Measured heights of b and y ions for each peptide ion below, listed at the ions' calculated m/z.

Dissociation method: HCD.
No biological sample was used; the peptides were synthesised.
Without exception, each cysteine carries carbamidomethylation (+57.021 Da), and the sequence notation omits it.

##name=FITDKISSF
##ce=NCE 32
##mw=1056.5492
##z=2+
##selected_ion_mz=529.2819
# Peak m/z	Int.	ion
166.086	23	y1
253.118	11	y2
261.160	24	b2
340.150	3	y3
362.207	2	b3
446.742	3	b8(2+)
453.234	3	y4
455.748	1	y8(2+)
477.234	2	b4
581.329	13	y5
605.329	3	b5
696.356	14	y6
718.413	4	b6
797.404	100	y7
805.445	3	b7
892.477	5	b8
910.488	10	y8
END

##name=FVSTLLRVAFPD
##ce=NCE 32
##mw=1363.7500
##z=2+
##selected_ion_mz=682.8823
# Peak m/z	Int.	ion
231.098	100	y2
247.144	16	b2
334.176	2	b3
378.166	14	y3
409.250	2	b7(2+)
548.308	3	b5
704.373	6	y6
817.457	18	y7
916.561	3	b8
930.541	7	y8
987.599	22	b9
1031.588	7	y9
1118.620	49	y10
1134.667	42	b10
1217.689	1	y11
END

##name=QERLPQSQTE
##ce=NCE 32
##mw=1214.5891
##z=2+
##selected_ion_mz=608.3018
# Peak m/z	Int.	ion
148.060	45	y1
249.108	100	y2
258.108	4	b2
312.677	11	b5(2+)
376.706	14	b6(2+)
377.167	5	y3
414.210	34	b3
420.222	16	b7(2+)
464.199	5	y4
484.251	9	b8(2+)
527.294	47	b4
534.775	11	b9(2+)
624.346	13	b5
689.310	16	y6
752.405	99	b6
802.394	5	y7
839.437	51	b7
958.495	14	y8
967.496	74	b8
END

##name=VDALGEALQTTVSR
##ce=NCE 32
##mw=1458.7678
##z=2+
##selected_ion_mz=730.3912
# Peak m/z	Int.	ion
175.119	5	y1
215.103	45	b2
262.151	11	y2
286.140	83	b3
361.219	6	y3
399.224	4	b4
456.245	2	b5
462.267	10	y4
563.315	22	y5
585.288	2	b6
587.825	1	y11(2+)
656.325	4	b7
691.373	35	y6
769.409	1	b8
804.457	37	y7
875.495	48	y8
1004.537	21	y9
1061.559	100	y10
1174.643	13	y11
1245.680	5	y12
1360.707	3	y13
END

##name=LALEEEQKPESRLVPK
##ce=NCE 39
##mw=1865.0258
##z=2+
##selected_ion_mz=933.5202
# Peak m/z	Int.	ion
147.113	18	y1
185.128	73	b2
244.166	62	y2
298.213	21	b3
427.255	7	b4
612.419	5	y5
685.340	4	b6
699.451	30	y6
705.865	6	b12(2+)
828.494	5	y7
925.547	100	y8
1053.641	31	y9
1181.700	19	y10
1310.743	12	y11
1410.722	5	b12
1439.785	14	y12
1568.828	6	y13
1622.875	2	b14
1681.912	3	y14
END

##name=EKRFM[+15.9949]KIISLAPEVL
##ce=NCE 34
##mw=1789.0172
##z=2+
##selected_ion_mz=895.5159
# Peak m/z	Int.	ion
132.102	11	y1
231.170	33	y2
360.213	7	y3
414.246	6	b3
457.266	100	y4
475.268	14	b7(2+)
528.303	15	y5
531.810	12	b8(2+)
575.326	10	b9(2+)
631.868	14	b10(2+)
667.387	34	b11(2+)
708.350	9	b5
715.913	10	b12(2+)
766.947	6	y13(2+)
780.434	32	b13(2+)
829.969	6	b14(2+)
836.445	8	b6
949.529	14	b7
1062.613	17	b8
1149.645	8	b9
1262.729	23	b10
1333.766	90	b11
END

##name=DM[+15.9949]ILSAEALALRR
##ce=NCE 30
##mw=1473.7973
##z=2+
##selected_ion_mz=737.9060
# Peak m/z	Int.	ion
175.119	51	y1
263.070	59	b2
350.235	11	y6(2+)
376.154	38	b3
450.275	7	y8(2+)
489.238	11	b4
515.341	5	y4
550.333	14	y10(2+)
606.875	16	y11(2+)
680.392	100	y12(2+)
699.462	24	y6
899.542	14	y8
986.574	24	y9
1099.658	12	y10
1300.693	8	b12
END

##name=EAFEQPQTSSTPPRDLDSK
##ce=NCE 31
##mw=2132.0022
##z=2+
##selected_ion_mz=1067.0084
# Peak m/z	Int.	ion
147.113	4	y1
201.087	28	b2
234.145	81	y2
348.155	36	b3
349.172	13	y3
462.256	17	y4
477.198	39	b4
577.283	10	y5
605.257	37	b5
764.884	71	y14(2+)
828.913	12	y15(2+)
830.437	9	y7
893.434	13	y16(2+)
927.489	100	y8
931.416	4	b8
950.440	4	b17(2+)
966.969	14	y17(2+)
1002.487	3	y18(2+)
1018.448	3	b9
1028.537	17	y9
1115.569	18	y10
1202.601	24	y11
1303.649	18	y12
1400.633	3	b13
1528.760	65	y14
1899.872	3	b17
END

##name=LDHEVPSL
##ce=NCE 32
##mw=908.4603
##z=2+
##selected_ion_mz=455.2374
# Peak m/z	Int.	ion
110.071	10	Imm-H
132.102	42	y1
219.134	21	y2
229.118	4	b2
297.648	1	b5(2+)
316.187	28	y3
346.174	6	b6(2+)
366.177	45	b3
389.690	3	b7(2+)
495.220	100	b4
594.288	95	b5
691.341	4	b6
778.373	6	b7
END

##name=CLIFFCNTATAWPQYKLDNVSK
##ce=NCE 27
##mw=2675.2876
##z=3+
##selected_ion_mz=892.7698
# Peak m/z	Int.	ion
147.113	4	y1
234.145	10	y2
274.122	100	b2
387.206	70	b3
447.256	12	y4
483.766	3	y8(2+)
534.274	9	b4
562.283	4	y5
596.322	26	y10(2+)
675.367	8	y6
681.343	4	b5
689.362	7	y11(2+)
724.880	4	y12(2+)
775.404	6	y13(2+)
803.462	7	y7
810.923	5	y14(2+)
841.374	3	b6
918.468	16	y16(2+)
966.525	7	y8
998.483	32	y17(2+)
1072.017	49	y18(2+)
1094.584	6	y9
1145.552	58	y19(2+)
1191.637	74	y10
1202.094	30	y20(2+)
1377.716	25	y11
1448.753	11	y12
1549.801	14	y13
END